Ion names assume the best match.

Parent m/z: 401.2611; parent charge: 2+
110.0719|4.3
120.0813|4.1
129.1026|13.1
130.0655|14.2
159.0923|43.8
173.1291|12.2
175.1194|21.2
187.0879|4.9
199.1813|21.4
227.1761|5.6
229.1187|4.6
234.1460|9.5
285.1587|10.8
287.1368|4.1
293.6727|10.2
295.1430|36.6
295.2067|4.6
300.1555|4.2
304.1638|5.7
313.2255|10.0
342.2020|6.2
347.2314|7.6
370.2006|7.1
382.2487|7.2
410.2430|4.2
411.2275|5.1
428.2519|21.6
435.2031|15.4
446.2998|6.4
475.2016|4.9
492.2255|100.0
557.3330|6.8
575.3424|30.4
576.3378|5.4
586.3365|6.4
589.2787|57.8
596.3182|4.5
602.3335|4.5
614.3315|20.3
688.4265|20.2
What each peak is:
129.1026	y1-H2O
199.1813	a2
227.1761	b2
234.1460	y2
347.2314	y3
446.2998	y4
557.3330	y5-H2O
575.3424	y5
688.4265	y6
Peptide: LLEVLSK
Reliability: very strong, 99%
Monoisotopic mass: 800.5008 Da; Share of listed intensity explained: 21%; Cleavages seen: 5 of 6; Protein: Walker type ATPase (MMP0593, Q6LZN1); Stretches of unproven order: S6-K7
Apparently also in the isolation window: KALDWPGMER/3 at m/z 401.54, with y1 175.1194, y2 304.1638, b3 313.2255, b4 428.2519, y3 435.2031, y4 492.2255, y5 589.2787, b5 614.3315

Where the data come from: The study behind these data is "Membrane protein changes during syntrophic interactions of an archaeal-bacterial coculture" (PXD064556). Species in the dataset: Nitratidesulfovibrio vulgaris str. Hildenborough and Methanococcus maripaludis S2. Experimental condition: material: whole cells; medium: CCMA medium, anaerobic, 37 °C; time: stationary phase. Proteolytic enzyme: trypsin. Instrument: Orbitrap Exploris 480, HCD.